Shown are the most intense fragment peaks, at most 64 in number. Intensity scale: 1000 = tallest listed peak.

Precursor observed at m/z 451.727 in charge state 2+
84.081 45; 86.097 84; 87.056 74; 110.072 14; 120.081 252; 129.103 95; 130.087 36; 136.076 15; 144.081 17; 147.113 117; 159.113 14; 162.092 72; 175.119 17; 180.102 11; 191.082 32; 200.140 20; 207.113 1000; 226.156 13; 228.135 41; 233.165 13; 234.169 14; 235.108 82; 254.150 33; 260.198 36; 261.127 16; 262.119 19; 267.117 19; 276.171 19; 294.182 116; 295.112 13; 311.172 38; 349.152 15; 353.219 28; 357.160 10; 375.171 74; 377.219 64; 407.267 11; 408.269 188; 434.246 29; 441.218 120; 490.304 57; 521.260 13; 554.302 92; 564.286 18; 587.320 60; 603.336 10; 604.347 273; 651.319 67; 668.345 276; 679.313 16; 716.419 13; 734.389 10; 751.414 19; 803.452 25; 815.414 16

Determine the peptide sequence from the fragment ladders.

The precursor is at m/z 451.727, its charge is 2+, and its neutral mass is 901.439 Da.

Reading the y ions from the C-terminus, with water plus a proton (19.018) as the start:
y1 147.113: +128.095 = K
y2 294.182: +147.069 = F
y3 441.218: +147.036 = M(+15.99)
y4 554.302: +113.084 = L/I
y5 668.345: +114.043 = N
y6 815.414: +147.069 = F
The whole peptide (MH+) lies 87.03 above the last y ion, matching S

Reading from the N-terminal end, the b series starts at a proton (1.007):
b2 235.108: +234.101 = possibly A + Y, or F + S, or H + P
b3 349.152: +114.044 = N

Calculated mass 901.437 Da; matched peptide SFNLM[Oxidation]FK. The mass differences alone cannot distinguish L from I.

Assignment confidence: high, 99%
Explained peaks: 147.113 -> y(1)+ +K, 294.182 -> y(2)+ +F, 441.218 -> y(3)+ +M[Oxidation], 554.302 -> y(4)+ +L, 668.345 -> y(5)+ +N, 815.414 -> y(6)+ +F, 235.108 -> b(2)+ +SF, 349.152 -> b(3)+ +N, 129.103 -> y(1)-H2O+, 130.087 -> y(1)-NH3+, 276.171 -> y(2)-H2O+, 377.219 -> y(3)-CH4SO+, 490.304 -> y(4)-CH4SO+, 604.347 -> y(5)-CH4SO+, 651.319 -> y(5)-NH3+, 751.414 -> y(6)-CH4SO+, 207.113 -> a(2)+, 200.140 -> internal NL-CO, 228.135 -> internal NL, 261.127 -> internal LM[Oxidation], 262.119 -> internal FN, 267.117 -> internal M[Oxidation]F-CO, 295.112 -> internal M[Oxidation]F, 375.171 -> internal NLM[Oxidation], 84.081 -> imm(K-NH3), 86.097 -> imm(L/I), 87.056 -> imm(N), 120.081 -> imm(F)